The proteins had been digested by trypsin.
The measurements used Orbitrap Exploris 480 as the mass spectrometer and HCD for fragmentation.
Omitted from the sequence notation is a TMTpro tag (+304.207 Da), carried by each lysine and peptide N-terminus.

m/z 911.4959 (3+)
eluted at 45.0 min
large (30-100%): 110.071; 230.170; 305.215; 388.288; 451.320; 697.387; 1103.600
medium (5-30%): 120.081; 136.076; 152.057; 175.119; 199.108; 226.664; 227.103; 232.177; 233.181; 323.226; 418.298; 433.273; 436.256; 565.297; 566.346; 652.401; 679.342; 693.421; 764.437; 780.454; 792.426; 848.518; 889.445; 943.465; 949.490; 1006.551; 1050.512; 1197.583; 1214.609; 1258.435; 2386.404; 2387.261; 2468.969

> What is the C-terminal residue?
K, that is, lysine.

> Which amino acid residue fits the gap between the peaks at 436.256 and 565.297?
A gap of 129.041 fits glutamate (E), residue mass 129.043.

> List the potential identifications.
* MEGGIEEFKPPESNQK | confident, 99%

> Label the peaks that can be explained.
120.081  immonium F
305.215  cleaved tag
436.256  b1
451.320  y1
565.297  b2
679.342  b4
693.421  y3
780.454  y4
792.426  b5
1006.551  y6
1050.512  b7
1103.600  y7
1197.583  b8